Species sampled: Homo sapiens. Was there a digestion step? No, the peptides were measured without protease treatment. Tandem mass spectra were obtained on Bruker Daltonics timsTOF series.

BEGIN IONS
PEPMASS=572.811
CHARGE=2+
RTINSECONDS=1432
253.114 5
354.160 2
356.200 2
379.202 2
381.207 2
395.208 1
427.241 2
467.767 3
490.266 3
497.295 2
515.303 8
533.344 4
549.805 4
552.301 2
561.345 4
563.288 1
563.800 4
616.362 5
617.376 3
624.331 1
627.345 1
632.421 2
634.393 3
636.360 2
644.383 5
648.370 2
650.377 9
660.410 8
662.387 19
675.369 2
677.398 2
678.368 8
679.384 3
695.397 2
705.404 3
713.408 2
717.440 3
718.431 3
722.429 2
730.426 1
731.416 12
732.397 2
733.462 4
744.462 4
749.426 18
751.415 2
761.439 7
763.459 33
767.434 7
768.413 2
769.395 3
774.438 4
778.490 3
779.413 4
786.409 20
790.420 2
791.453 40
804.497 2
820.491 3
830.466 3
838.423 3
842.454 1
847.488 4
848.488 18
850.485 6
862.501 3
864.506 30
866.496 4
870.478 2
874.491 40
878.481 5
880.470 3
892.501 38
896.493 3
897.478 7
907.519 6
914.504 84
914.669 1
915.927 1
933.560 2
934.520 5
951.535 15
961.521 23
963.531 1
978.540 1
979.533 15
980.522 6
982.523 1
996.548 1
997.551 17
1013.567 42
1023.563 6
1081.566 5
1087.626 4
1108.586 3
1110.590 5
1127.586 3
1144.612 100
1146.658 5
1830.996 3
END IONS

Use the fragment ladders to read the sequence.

The precursor at m/z 572.811, charge 2+, has a neutral mass of 1143.607 Da.

The y-ion series, read from the C-terminus, with a start of 19.018 (water plus a proton):
y2 253.114: +234.096 = a gap (could be A + Y, or F + S, or H + P, in either order)
y3 354.160: +101.046 = T
y? 786.409: +432.249 = residues not identified by this step
y? 914.504: +128.095 = K
y? 1013.567: +99.063 = V
MH+ minus the last y ion: 131.05 = M

We read the b series from the N-terminus, starting from a proton (1.007):
b? 515.303: +514.296 = residues not identified by this step
b? 678.368: +163.065 = Y
b? 791.453: +113.085 = L/I
b? 892.501: +101.048 = T
b? 979.533: +87.032 = S
Last b ion to MH+ minus water: 147.07 = F

b 515.303 plus y 786.409 differs from the neutral mass plus two protons by 156.09 = R

The peptide assignment is MVKRYLTSF, for which the calculated mass is 1143.611 Da. Telling L from I takes more than these masses.

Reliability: firm, 99%
Fragment matches: 253.114 y2, 354.160 y3, 490.266 b8 2+, 497.295 b4-H2O, 515.303 b4, 561.345 int(KRYL), 563.800 prec-H2O 2+, 650.377 a5, 678.368 b5, 763.459 a6, 768.413 y6-H2O, 769.395 y6-NH3, 774.438 b6-NH3, 786.409 y6, 791.453 b6, 864.506 a7, 874.491 b7-H2O, 892.501 b7, 896.493 y7-H2O, 897.478 y7-NH3, 914.504 y7, 951.535 a8, 961.521 b8-H2O, 979.533 b8, 980.522 b8 M+1, 996.548 y8-NH3, 1013.567 y8, 1144.612 prec